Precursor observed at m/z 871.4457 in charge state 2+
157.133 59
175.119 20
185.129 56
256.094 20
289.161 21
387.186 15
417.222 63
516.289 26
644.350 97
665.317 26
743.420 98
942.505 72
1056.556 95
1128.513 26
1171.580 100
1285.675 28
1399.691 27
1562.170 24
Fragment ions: 175.119 y1 +R, 289.161 y2 +N, 417.222 y3 +Q, 516.289 y4 +V, 644.350 y5 +Q, 743.420 y6 +V, 942.505 y8 +AQ, 1056.556 y9 +N, 1171.580 y10 +D, 1399.691 y12 +DL, 185.129 b2 +AL, 157.133 a2, 387.186 int LGTD
Peptide call: ALGTDLDNAQVQVQNR, probability 99%
Monoisotopic mass: 1740.8755 Da; Precursor error: +0.8 ppm; Bond coverage: 11 of 15; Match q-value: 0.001

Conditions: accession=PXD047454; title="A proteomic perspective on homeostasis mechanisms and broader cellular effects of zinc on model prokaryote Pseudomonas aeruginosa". The sample under study is from Pseudomonas aeruginosa PAO1. Recorded for this sample: material: cells; medium: M9 minimal medium; time: 16 h (mid-log phase). Protein digestion was performed with trypsin. What were the spectra measured on? Q Exactive.